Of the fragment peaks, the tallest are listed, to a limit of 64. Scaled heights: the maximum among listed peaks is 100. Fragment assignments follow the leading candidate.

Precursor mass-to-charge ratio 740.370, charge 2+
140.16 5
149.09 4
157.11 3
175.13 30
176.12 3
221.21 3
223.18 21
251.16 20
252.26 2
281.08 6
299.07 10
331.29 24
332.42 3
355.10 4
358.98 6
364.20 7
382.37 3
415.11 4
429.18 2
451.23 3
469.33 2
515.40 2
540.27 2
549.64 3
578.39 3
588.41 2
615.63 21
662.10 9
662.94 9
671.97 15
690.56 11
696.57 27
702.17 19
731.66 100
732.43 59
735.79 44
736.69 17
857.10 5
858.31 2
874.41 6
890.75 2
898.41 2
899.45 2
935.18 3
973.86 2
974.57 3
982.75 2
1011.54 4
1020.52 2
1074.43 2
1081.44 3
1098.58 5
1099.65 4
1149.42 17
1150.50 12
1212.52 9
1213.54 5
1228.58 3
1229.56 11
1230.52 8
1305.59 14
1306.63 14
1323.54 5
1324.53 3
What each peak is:
* 175.13 = y1 +R
* 331.29 = y2 +R
* 690.56 = y5 +MVE
* 874.41 = y7 +SP
* 1011.54 = y8 +H
* 1098.58 = y9 +S
* 1229.56 = y10 +M
* 615.63 = y10²⁺
* 671.97 = y11²⁺ +I
* 251.16 = b2 +HI
* 469.33 = b4 +MS
* 1020.52 = b9
* 1149.42 = b10 +E
* 1305.59 = b11 +R
* 157.11 = y1-H2O
* 1081.44 = y9-NH3
* 1212.52 = y10-NH3
* 364.20 = b3-H2O
* 451.23 = b4-H2O
* 588.41 = b5-H2O
* 223.18 = a2
* 578.39 = a5
* 731.66 = p-H2O²⁺
* 1099.65 = y9 isotope
* 1150.50 = b10 isotope
* 1213.54 = y10-NH3 isotope
* 1230.52 = y10 isotope
* 1306.63 = b11 isotope
Potential peptides:
#1 HIMSHSPMVERR - 99%
Mods: none
Monoisotopic mass: 1478.7235 Da
Explained intensity: 57%
Backbone bonds with an ion: 9 of 11
Protein's organism: Mus musculus
Observed mass: 1478.725 Da
Order not shown by the fragments: S6-P7, M8-V9

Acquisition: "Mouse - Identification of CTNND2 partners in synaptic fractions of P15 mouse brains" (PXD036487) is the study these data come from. Material from Mus musculus was analysed. Experimental condition: strain: Swiss; material: brain synaptic membrane fraction; time: postnatal day 15. Digestion of the proteins employed trypsin. Fragmentation: HCD; instrument: Orbitrap Fusion. Expect fragment mass errors of up to 0.5 m/z.